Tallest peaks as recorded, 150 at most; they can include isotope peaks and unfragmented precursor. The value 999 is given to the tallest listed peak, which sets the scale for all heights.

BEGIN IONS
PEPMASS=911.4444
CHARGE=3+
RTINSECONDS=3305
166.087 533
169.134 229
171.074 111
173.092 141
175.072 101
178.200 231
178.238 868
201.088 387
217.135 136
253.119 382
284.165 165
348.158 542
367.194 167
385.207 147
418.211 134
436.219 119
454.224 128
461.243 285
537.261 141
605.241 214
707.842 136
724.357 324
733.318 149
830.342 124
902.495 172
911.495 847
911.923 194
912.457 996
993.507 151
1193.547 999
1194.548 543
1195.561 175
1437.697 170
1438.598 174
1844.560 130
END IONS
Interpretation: AEFIKPYNDDPFVGNLSTPVSTSSF
ID confidence: 90%
Modifications: none; Elemental formula: C125H182N28O41; Monoisotopic mass: 2731.3017 Da; Precursor error: +3.5 ppm; Intensity explained: 45%; Bond coverage: 7 of 24; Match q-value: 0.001; Neutral mass: 2731.311 Da; Peptide ends: one end was not made by the enzyme
Explained peaks:
mz,ion
166.087,y1+
253.119,y2+
724.357,y7+
201.088,b2+
348.158,b3+
461.243,b4+
1193.547,b10+
173.092,a2+
175.072,int. SS
284.165,int. PVS
418.211,int. FVGN
1194.548,b10+ isotope
1195.561,b10+ 2nd isotope

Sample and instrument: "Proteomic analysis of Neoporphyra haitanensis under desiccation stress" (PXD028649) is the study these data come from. This sample is of Pyropia haitanensis origin. Freeze-dried thalli lysed in SDT buffer, acetone-precipitated, trypsin-digested, desalted; peptides fractionated and analysed by nano-LC (Easy-nLC 1200, PepMap C18) MS/MS on an Orbitrap Fusion Lumos; label-free quantification. Sample details: material: thalli; treatment: hydrated (control). Enzyme: trypsin. Run on Orbitrap Fusion Lumos, fragmented with HCD.